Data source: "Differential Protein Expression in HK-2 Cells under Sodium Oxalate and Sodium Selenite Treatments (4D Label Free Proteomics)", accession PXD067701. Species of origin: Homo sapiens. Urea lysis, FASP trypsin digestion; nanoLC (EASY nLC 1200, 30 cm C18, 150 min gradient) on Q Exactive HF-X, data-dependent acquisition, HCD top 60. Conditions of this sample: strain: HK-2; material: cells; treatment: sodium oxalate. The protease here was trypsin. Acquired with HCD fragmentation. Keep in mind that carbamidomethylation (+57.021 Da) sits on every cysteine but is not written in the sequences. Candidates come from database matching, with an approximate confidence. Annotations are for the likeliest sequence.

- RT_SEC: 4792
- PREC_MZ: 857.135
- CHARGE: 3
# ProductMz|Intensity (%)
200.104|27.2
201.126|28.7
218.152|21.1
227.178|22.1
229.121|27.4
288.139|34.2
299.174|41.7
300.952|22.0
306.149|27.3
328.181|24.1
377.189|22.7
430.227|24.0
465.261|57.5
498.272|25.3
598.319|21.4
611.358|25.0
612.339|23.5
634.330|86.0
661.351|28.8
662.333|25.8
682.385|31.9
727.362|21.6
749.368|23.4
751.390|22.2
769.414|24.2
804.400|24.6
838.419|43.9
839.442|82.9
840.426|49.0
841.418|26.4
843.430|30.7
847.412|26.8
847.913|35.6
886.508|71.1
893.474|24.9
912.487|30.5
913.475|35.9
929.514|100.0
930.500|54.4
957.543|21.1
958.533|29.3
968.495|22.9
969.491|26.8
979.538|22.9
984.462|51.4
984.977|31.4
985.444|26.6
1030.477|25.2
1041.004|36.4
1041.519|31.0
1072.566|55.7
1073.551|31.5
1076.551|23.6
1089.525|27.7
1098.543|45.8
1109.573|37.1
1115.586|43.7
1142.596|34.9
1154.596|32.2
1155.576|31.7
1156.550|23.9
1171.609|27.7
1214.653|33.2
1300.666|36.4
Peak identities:
- y2, 218.152
- y6, 661.351
- y8, 929.514
- y8++, 465.261
- y10, 1115.586
- y11, 1214.653
- b3, 299.174
- b5, 498.272
- b6, 611.358
- b10, 913.475
- y2-NH3, 201.126
- y8-NH3, 912.487
- y10-NH3, 1098.543
- b9-NH3, 839.442
Top hit: GLQAQIASSGLTVEVDAPK[+43.0058]SQDLAK, probability 0.40; or other, probability 0.60